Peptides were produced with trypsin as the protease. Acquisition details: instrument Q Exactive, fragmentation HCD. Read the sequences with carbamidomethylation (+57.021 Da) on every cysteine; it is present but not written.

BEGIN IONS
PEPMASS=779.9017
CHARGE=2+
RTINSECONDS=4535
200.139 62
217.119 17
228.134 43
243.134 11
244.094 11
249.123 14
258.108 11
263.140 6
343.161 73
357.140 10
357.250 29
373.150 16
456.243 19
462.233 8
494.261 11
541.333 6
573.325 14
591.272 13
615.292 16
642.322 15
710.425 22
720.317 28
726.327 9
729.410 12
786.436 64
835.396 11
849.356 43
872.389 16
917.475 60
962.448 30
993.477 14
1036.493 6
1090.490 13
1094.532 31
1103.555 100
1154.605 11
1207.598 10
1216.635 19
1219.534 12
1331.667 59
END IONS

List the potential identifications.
{"NIDIWMGGVSEPLK": "99%"}

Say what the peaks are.
m/z 357.250: y3
m/z 573.325: y5
m/z 729.410: y7
m/z 786.436: y8
m/z 917.475: y9
m/z 1103.555: y10
m/z 1216.635: y11
m/z 1331.667: y12
m/z 228.134: b2
m/z 343.161: b3
m/z 456.243: b4
m/z 642.322: b5
m/z 200.139: a2

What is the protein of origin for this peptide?
Myeloperoxidase (MPO, P05164), residues 639 to 652.

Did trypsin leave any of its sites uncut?
Zero missed sites.